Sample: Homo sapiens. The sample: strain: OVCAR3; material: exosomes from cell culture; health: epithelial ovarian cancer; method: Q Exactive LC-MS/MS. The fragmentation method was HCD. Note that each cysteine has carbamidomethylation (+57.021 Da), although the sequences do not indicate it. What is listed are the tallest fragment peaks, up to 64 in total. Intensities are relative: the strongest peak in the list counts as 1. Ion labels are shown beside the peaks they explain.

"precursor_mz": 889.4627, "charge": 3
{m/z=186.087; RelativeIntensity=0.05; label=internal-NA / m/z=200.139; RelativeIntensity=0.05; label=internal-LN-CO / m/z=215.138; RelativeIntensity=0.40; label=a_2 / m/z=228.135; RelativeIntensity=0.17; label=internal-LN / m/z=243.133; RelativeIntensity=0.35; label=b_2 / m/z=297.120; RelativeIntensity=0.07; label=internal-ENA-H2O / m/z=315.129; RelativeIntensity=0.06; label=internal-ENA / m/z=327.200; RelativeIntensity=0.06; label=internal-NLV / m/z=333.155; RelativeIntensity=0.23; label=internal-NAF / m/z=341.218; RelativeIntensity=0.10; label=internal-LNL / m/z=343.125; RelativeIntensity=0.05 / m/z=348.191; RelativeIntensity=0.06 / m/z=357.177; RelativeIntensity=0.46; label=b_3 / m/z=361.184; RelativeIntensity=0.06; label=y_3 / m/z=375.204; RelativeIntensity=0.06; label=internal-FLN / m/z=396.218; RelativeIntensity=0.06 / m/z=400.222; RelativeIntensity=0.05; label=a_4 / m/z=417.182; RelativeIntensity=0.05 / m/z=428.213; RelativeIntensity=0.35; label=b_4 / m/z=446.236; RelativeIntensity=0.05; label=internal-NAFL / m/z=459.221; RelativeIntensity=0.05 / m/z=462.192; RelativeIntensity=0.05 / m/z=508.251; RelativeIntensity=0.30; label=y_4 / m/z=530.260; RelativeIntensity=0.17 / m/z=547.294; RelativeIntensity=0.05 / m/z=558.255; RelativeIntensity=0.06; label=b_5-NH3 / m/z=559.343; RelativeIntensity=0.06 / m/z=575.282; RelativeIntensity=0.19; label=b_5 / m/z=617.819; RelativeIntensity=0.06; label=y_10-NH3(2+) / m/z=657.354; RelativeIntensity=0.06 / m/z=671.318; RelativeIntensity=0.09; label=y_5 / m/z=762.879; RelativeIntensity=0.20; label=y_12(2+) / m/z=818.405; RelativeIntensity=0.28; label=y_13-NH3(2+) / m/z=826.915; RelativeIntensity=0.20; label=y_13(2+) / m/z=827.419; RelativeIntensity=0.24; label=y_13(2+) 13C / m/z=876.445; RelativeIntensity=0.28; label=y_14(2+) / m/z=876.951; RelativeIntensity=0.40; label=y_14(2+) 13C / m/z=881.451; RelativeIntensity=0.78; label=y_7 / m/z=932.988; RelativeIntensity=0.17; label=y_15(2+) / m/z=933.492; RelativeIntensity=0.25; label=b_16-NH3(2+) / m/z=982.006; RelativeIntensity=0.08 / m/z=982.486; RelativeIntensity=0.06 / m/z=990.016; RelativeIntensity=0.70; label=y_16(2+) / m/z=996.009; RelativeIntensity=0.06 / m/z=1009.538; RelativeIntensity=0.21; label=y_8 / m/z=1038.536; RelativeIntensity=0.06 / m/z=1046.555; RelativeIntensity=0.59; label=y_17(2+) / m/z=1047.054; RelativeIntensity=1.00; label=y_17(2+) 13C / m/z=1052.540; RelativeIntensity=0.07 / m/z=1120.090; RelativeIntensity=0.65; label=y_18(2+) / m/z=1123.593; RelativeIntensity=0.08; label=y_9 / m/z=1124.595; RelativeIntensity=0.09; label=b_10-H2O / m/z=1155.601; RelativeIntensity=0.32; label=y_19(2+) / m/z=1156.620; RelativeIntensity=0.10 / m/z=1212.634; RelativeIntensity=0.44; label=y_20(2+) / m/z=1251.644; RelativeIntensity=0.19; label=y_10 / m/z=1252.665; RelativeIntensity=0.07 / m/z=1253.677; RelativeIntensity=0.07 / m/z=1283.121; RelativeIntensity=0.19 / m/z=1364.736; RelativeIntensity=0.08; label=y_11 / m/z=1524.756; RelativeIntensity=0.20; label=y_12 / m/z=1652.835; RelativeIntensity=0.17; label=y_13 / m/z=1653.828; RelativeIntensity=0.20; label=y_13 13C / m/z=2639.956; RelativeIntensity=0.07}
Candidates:
1) LENAFLNLVQCIQNKPLYFADR [99%]
Modified residues: only the fixed ones
Monoisotopic mass: 2665.3686 Da
Precursor mass error: -0.9 ppm
Intensity explained: 88%
Protein match: Annexin A2 (ANXA2, P07355)
Location: 252-273
Precursor neutral mass: 2665.366 Da